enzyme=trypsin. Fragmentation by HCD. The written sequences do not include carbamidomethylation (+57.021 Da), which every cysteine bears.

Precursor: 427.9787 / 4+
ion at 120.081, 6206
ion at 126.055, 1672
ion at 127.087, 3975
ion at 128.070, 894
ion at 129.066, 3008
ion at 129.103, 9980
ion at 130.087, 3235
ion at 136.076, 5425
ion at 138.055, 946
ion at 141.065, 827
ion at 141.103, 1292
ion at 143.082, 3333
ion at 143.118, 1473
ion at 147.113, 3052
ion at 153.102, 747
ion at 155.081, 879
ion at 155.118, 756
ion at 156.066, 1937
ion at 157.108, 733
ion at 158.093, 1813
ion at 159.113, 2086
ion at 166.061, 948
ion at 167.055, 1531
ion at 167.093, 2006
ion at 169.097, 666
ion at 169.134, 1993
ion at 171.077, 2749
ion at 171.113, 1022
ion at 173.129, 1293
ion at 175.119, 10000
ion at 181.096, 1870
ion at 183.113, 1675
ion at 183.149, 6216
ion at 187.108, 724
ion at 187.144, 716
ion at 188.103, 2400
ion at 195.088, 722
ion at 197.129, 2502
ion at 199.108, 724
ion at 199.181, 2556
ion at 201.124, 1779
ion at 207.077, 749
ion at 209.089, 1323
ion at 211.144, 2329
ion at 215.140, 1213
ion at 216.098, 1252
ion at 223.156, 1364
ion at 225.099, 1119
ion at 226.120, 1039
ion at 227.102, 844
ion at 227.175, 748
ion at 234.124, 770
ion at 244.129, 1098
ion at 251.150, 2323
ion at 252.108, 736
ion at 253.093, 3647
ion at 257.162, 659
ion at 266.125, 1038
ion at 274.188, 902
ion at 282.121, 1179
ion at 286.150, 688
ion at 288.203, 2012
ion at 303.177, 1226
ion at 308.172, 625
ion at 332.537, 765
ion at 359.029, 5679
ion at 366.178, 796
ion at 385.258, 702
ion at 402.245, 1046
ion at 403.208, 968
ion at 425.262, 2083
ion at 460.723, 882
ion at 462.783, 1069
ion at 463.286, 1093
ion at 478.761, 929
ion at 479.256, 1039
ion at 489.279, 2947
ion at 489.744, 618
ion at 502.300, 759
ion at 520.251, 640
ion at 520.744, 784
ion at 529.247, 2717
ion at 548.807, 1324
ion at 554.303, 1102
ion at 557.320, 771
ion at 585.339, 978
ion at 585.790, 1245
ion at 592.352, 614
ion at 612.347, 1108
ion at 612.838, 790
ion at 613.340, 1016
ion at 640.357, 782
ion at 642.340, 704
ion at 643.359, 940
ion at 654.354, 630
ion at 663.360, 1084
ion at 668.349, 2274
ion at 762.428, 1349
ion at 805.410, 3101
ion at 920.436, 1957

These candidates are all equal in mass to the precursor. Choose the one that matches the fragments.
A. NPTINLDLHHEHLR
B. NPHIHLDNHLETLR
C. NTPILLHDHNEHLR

Answer: C
Totals of matched b and y ions: 5 for A, 2 for B and 13 for C.

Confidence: high
Identified fragments:
175.119: y1
288.203: y2
425.262: y3
554.303: y4
668.349: y5
805.410: y6
403.208: y6^2
920.436: y7
460.723: y7^2
529.247: y8^2
585.790: y9^2
642.340: y10^2
216.098: b2
157.108: y1-H2O
158.093: y1-NH3
520.251: y8-H2O^2
520.744: y8-NH3^2
188.103: a2
366.178: int(LHD)